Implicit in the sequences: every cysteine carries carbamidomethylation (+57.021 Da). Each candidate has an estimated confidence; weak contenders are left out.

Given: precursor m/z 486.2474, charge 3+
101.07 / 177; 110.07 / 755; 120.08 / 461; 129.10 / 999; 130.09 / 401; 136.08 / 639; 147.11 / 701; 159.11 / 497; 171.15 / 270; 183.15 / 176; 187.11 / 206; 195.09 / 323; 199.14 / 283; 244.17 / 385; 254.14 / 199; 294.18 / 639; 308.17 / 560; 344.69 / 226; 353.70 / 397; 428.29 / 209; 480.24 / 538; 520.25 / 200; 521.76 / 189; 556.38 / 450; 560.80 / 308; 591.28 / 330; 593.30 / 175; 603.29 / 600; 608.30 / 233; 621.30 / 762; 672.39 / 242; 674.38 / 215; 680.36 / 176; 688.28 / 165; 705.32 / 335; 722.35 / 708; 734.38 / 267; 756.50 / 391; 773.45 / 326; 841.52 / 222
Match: SVVEGGPLEHNYR
Probability: 60%
Close rivals: LTQHM[+15.9949]KTHSTEK [5%]
Matched peaks, assuming the first: 110.07 is H immonium | 136.08 is Y immonium | 159.11 is a2 | 187.11 is b2 | 480.24 is precursor-18^3 | 521.76 is y9^2 | 608.30 is b7-18

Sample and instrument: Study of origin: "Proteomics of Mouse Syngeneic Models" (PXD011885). The sample was prepared from Mus musculus. Sample conditions: strain: EMT6; tumor type: breast cancer; extract: membrane-enriched fraction. Enzyme: trypsin. Tandem mass spectra were obtained on Q Exactive by means of HCD fragmentation.